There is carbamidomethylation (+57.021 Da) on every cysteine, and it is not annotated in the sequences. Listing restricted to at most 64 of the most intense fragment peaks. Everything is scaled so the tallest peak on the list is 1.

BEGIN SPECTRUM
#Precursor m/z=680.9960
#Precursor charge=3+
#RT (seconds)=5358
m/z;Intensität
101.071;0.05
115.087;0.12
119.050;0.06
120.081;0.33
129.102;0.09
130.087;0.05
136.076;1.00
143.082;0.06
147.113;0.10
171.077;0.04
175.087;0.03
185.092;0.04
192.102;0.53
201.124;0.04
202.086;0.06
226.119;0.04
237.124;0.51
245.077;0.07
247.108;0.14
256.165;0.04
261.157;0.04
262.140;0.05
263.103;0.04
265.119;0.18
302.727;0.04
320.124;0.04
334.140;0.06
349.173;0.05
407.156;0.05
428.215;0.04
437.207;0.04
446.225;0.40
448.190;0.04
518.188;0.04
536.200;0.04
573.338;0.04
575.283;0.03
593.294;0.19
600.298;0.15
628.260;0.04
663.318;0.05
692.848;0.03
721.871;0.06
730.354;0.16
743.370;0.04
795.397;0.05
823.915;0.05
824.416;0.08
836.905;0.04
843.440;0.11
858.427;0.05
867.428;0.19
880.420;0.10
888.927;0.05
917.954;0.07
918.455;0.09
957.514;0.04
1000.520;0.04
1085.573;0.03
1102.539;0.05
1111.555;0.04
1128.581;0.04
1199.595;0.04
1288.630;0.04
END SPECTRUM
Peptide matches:
- YTSGFDELQ(deam)RIHFPSDK (likely, 75%)
- YTSGFDELQR(cit)IHFPSDK (long shot, 25%)
Same sequence; the site is what is uncertain.
Observed mass: 2039.966 Da
What each peak is for the first candidate: 136.076 immonium Y, 237.124 a2, 446.225 y4, 120.081 immonium F, 593.294 y5, 265.119 b2, 730.354 y6, 247.108 b2-H2O, 843.440 y7, 880.420 y15-NH3²⁺, 147.113 y1, 129.102 y1-H2O, 245.077 internal-DE, 334.140 b3-H2O, 349.173 y3, 130.087 y1-NH3, 888.927 y15²⁺, 407.156 internal-SGFD, 262.140 y2, 1111.555 y9-NH3, 185.092 internal-PS, 743.370 y12²⁺, 1128.581 y9, 263.103 internal-FD, 320.124 internal-GFD, 836.905 y14-NH3²⁺, 428.215 y4-H2O, 575.283 y5-H2O, 175.087 y3²⁺

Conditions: The sample material stems from Homo sapiens. Sample conditions: material: saliva; clinical group: healthy; fraction: 6. Cleaved with trypsin. Precursors were fragmented using HCD.